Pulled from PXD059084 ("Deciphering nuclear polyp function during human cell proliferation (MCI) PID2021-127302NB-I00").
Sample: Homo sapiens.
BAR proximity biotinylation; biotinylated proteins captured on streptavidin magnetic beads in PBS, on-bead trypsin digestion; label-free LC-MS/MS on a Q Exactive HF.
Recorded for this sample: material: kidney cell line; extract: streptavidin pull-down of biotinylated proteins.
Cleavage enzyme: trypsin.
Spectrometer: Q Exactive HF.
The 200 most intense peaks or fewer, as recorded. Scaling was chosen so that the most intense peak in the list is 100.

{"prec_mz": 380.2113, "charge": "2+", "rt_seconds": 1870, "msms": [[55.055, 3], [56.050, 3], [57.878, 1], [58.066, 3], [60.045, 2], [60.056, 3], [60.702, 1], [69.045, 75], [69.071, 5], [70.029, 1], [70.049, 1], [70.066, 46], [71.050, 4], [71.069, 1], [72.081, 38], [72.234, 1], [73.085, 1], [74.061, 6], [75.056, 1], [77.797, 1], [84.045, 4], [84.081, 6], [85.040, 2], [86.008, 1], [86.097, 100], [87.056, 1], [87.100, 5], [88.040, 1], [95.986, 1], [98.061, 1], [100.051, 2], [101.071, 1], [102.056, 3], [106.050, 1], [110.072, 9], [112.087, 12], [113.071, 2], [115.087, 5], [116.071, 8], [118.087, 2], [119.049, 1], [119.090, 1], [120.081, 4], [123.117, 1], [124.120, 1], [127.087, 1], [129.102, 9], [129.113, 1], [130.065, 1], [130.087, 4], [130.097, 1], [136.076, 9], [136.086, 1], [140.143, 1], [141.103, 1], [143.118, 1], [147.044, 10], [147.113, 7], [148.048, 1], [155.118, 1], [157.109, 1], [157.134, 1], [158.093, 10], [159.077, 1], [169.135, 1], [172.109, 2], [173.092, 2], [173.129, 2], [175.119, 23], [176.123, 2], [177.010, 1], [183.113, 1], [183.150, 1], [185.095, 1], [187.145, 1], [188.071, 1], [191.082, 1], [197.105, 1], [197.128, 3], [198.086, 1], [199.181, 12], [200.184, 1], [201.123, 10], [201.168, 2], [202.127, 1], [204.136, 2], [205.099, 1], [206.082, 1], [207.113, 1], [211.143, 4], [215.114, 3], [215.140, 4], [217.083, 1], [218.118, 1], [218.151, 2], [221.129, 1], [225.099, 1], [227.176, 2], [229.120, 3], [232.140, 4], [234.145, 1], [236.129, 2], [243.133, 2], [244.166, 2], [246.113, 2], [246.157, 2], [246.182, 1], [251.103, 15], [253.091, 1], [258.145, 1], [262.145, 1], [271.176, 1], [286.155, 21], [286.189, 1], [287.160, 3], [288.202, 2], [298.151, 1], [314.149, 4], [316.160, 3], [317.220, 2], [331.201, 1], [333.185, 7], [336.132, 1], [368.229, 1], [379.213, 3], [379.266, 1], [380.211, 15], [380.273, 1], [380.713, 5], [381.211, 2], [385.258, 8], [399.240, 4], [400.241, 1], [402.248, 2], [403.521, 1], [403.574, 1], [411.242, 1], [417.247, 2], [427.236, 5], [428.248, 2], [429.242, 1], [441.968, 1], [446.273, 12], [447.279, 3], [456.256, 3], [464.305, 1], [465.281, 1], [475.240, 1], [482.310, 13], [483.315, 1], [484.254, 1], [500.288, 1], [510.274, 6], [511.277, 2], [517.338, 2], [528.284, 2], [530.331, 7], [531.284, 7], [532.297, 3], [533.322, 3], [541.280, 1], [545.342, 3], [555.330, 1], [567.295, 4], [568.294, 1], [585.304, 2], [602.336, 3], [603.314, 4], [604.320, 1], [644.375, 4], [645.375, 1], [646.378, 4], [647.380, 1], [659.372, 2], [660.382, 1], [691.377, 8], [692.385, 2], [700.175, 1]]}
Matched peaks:
175.119  y1
232.140  y2
333.185  y3
446.273  y4
314.149  b3
427.236  b4
528.284  b5
585.304  b6
157.109  y1-H2O
215.114  y2-NH3
316.160  y3-NH3
429.242  y4-NH3
510.274  b5-H2O
567.295  b6-H2O
101.071  a1
158.093  a2
286.155  a3
399.240  a4
500.288  a5
380.211  precursor 2+
74.061  Imm-T
84.045  Imm-Q-NH3
86.097  Imm-L/I
112.087  Imm-R-NH3
129.113  Imm-R
87.100  Imm-L/I iso1
176.123  y1 iso1
287.160  a3 iso1
380.713  precursor 2+ iso1
381.211  precursor 2+ iso2
400.241  a4 iso1
447.279  y4 iso1
511.277  b5-H2O iso1
568.294  b6-H2O iso1
Candidate: QGQLTGR 70%